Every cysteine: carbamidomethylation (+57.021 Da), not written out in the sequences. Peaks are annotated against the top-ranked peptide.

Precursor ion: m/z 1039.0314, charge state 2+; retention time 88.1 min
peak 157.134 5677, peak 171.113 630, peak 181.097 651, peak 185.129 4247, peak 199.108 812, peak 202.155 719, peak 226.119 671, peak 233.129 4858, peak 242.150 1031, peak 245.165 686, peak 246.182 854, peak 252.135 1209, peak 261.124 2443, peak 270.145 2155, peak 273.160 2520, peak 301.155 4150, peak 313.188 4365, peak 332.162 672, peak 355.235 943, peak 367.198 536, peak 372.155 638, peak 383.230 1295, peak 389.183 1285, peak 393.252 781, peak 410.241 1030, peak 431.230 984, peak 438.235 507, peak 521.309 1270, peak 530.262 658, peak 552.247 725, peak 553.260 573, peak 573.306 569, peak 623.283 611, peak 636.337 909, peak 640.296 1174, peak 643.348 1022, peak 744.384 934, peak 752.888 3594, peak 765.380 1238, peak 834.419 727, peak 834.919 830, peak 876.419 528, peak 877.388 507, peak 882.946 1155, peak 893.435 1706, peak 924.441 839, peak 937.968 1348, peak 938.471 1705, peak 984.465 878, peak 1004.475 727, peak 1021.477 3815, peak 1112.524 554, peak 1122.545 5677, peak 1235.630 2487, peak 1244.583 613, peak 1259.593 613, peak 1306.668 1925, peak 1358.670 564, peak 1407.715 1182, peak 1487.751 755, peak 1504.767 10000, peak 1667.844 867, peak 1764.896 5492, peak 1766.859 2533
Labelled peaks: 246.182 = y2 +VK | 393.252 = y3 +F | 521.309 = y4 +Q | 636.337 = y5 +D | 765.380 = y6 +E | 893.435 = y7 +Q | 1122.545 = y9 +TQ | 1235.630 = y10 +I | 1306.668 = y11 +A | 1407.715 = y12 +T | 1504.767 = y13 +P | 752.888 = y13 2+ | 1667.844 = y14 +Y | 834.419 = y14 2+ | 1764.896 = y15 +P | 882.946 = y15 2+ | 185.129 = b2 +AL | 313.188 = b3 +Q | 410.241 = b4 +P | 573.306 = b5 +Y | 876.419 = y7-NH3 | 1004.475 = y8-NH3 | 553.260 = y9-NH3 2+ | 1487.751 = y13-NH3 | 937.968 = y16-H2O 2+ | 938.471 = y16-NH3 2+ | 157.134 = a2 | 171.113 = int(PT-CO) | 181.097 = int(PT-H2O) | 199.108 = int(PT) | 226.119 = int(QP) | 233.129 = int(PY-CO) | 242.150 = int(LQ) | 252.135 = int(PTA-H2O) | 261.124 = int(PY) | 270.145 = int(PTA) | 383.230 = int(PTAI) | 389.183 = int(QPY) | 530.262 = int(PYPTA) | 643.348 = int(PYPTAI) | 834.919 = y14 2+ isotope
Plausible peptides:
* ALQPYPTAITQQEDQFVK (prob. 0.99)
Mods: none
Molecular formula: C94H145N23O30
Monoisotopic mass: 2076.0528 Da
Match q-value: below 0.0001
Source protein: Dolichyl-diphosphooligosaccharide--protein glycosyltransferase subunit 1 (A0A8R1WP08)
Residues: 136-153
Organism: Bombyx mori
Observed mass: 2076.048 Da
Order not shown by the fragments: A1-L2, T10-Q11, V17-K18

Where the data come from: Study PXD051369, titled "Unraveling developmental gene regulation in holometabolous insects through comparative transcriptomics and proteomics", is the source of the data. organism=Bombyx mori. Sample details: material: whole animal; time: pupa, day 3 post-pupation; stage: pupa. The peptides result from digestion with trypsin. Fragment spectra were generated by HCD and measured on Orbitrap Exploris 480.